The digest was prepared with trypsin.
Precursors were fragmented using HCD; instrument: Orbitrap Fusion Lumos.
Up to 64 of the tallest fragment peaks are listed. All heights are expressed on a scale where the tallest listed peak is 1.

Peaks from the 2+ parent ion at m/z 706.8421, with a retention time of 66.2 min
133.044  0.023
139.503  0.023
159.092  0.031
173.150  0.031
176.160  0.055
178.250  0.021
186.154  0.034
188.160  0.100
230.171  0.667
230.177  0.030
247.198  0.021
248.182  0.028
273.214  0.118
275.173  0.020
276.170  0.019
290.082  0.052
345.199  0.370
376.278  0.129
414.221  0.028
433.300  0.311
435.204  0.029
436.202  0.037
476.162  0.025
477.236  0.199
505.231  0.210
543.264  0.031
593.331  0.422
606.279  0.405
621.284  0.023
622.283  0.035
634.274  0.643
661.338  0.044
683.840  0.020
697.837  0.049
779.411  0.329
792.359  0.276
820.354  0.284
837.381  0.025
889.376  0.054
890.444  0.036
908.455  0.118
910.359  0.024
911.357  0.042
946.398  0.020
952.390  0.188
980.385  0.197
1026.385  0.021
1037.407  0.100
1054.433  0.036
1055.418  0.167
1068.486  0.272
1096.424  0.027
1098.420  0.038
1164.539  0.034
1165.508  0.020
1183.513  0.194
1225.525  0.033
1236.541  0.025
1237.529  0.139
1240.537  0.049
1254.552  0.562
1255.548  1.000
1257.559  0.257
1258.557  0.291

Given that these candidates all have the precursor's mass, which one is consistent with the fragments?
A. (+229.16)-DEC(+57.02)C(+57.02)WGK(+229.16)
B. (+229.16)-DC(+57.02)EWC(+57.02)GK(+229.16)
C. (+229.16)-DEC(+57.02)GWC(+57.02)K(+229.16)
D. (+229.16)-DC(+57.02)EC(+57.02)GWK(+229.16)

B, peptide (+229.16)-DC(+57.02)EWC(+57.02)GK(+229.16). b and y ions matched in the spectrum: 8 for A, 12 for B, 6 for C and 8 for D.

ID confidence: 99%
Peak labels:
133.044 → immonium C(cam)
159.092 → immonium W
230.171 → intact tag
290.082 → int C(+57.02)E
345.199 → b1+
376.278 → y1+
433.300 → y2+
476.162 → int C(+57.02)EW
477.236 → a2+
505.231 → b2+
593.331 → y3+
606.279 → a3+
634.274 → b3+
697.837 → precursor-H2O++
779.411 → y4+
792.359 → a4+
820.354 → b4+
890.444 → y5-H2O+
908.455 → y5+
952.390 → a5+
980.385 → b5+
1037.407 → b6+
1068.486 → y6+